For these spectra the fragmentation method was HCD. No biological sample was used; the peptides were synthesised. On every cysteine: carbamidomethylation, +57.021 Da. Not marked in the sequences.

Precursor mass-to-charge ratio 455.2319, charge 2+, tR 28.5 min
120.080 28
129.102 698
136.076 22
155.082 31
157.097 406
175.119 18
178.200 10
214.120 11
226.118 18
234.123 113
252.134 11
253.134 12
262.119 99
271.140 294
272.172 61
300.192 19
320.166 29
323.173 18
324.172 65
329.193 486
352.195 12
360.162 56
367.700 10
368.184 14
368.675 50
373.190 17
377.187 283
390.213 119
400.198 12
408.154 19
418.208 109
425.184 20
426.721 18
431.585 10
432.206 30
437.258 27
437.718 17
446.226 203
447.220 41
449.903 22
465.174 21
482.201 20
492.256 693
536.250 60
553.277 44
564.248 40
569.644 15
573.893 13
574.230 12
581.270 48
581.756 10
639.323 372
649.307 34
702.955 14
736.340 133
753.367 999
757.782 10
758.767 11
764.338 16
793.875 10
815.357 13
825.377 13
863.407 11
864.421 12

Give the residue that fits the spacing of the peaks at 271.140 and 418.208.
Measured gap 147.068 versus residue mass 147.068: a match to phenylalanine (F).

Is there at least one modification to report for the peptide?
None to report.

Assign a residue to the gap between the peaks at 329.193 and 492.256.
The spacing comes out at 163.063. That corresponds to tyrosine (Y), residue mass 163.063.

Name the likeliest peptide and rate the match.
GVNFYGPR
ID confidence: confident, 99%

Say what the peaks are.
Imm-F 120.080
a2 129.102
Imm-Y 136.076
internal-GP 155.082
b2 157.097
y1 175.119
internal-VN 214.120
internal-NF-CO 234.123
internal-NF 262.119
b3 271.140
y2 272.172
y5^2+ 320.166
y3 329.193
y6-NH3^2+ 368.675
y6^2+ 377.187
a4 390.213
b4-H2O 400.198
b4 418.208
internal-NFY 425.184
y7^2+ 426.721
parent-H2O^2+ 446.226
internal-NFYG 482.201
y4 492.256
a5 553.277
b5-NH3 564.248
b5 581.270
y5 639.323
y6-NH3 736.340
y6 753.367

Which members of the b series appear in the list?
b2, b3, b4 and b5.